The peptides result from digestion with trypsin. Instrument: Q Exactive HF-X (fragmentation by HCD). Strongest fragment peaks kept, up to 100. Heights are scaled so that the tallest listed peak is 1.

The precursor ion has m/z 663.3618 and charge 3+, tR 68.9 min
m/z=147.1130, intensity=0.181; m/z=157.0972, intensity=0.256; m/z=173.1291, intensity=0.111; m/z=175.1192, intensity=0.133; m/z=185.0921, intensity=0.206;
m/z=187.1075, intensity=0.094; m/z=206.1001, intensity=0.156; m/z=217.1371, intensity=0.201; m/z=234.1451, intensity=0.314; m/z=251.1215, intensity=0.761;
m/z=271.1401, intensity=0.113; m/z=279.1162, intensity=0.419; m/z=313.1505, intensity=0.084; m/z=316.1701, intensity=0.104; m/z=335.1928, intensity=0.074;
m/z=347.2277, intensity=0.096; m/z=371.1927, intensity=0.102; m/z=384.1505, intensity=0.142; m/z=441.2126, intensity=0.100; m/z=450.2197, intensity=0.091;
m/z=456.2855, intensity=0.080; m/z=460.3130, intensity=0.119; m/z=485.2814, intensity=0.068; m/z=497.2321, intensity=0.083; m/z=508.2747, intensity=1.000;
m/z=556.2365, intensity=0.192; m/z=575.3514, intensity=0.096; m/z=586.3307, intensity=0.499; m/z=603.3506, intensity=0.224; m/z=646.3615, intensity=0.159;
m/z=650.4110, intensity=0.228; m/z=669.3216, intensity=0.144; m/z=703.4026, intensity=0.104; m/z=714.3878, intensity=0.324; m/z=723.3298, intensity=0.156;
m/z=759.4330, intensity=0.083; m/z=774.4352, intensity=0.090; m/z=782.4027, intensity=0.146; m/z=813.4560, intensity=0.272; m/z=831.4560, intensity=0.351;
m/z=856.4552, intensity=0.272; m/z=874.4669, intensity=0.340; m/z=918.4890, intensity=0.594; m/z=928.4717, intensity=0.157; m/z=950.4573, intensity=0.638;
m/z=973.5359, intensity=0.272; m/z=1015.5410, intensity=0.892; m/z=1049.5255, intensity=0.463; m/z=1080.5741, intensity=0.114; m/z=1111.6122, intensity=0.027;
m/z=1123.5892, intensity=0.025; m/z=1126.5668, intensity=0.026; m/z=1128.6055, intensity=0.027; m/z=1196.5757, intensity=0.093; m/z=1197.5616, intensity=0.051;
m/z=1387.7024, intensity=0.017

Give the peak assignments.
mz,ion
147.1130,y(1)
157.0972,internal-PS-CO
185.0921,internal-PS
187.1075,a(2)
234.1451,y(2)
313.1505,internal-PSGA
347.2277,y(3)
371.1927,internal-PSSV
441.2126,internal-PSGAQ
456.2855,b(4)
460.3130,y(4)
508.2747,y(10)++
556.2365,internal-PSGAQD
575.3514,a(5)
603.3506,b(5)
703.4026,y(6)
774.4352,y(7)
831.4560,y(8)
856.4552,b(8)-H2O
874.4669,b(8)
918.4890,y(9)
973.5359,b(9)
1015.5410,y(10)

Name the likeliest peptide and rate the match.
VDLKFPSSVPSGAQDLISK
Confidence: near certain, 99%
Further peaks fit a co-eluting peptide: MFVGGLSWDTSK, 2+, precursor 664.32. Ions: b(2) 279.1162, y(3) 335.1928, y(4) 450.2197, y(6) 723.3298, y(9) 950.4573, y(10) 1049.5255